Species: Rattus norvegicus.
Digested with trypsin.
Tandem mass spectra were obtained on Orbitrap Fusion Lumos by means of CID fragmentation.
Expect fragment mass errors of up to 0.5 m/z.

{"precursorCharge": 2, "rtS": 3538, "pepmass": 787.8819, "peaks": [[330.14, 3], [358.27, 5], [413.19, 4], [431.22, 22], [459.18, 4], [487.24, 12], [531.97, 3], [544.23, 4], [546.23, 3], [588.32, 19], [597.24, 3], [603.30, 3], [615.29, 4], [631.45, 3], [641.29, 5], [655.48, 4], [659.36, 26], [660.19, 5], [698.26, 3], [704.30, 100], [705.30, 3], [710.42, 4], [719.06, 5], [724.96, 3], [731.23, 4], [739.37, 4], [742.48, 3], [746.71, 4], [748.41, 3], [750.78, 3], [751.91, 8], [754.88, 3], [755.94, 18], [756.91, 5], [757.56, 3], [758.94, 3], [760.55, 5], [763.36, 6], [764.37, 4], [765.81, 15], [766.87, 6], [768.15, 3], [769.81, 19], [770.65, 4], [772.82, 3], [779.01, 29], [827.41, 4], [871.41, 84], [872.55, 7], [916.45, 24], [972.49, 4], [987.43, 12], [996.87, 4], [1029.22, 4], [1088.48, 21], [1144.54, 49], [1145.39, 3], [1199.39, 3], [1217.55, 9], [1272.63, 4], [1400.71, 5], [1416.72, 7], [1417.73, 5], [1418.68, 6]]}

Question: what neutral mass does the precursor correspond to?
It is 1573.749 Da, since (m/z − 1.00728) × 2 gives that value.

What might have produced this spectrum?
(tmt)-QETAPDTGDQQR [99%]

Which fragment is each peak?
431.22 is y3 | 546.23 is y4 | 603.30 is y5 | 704.30 is y6 | 916.45 is y8 | 987.43 is y9 | 1088.48 is y10 | 1217.55 is y11 | 358.27 is b1 | 487.24 is b2 | 588.32 is b3 | 659.36 is b4 | 871.41 is b6 | 972.49 is b7 | 1144.54 is b9 | 1272.63 is b10 | 1400.71 is b11 | 413.19 is y3-H2O | 641.29 is b4-H2O | 739.37 is b5-NH3 | 330.14 is a1 | 631.45 is a4 | 779.01 is precursor-H2O(2+) | 660.19 is b4 isotope | 705.30 is y6 isotope | 872.55 is b6 isotope | 1145.39 is b9 isotope

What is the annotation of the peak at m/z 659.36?
Assignment for m/z 659.36: b4, i.e. the first 4 residues (QETA), charge 1+.

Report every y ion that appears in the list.
y3, y4, y5, y6, y8, y9, y10 and y11.

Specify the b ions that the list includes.
b1, b2, b3, b4, b6, b7, b9, b10 and b11.

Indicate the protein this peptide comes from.
Lipopolysaccharide-responsive and beige-like anchor protein (Lrba, A0A0G2JYR4), residues 1306 to 1317.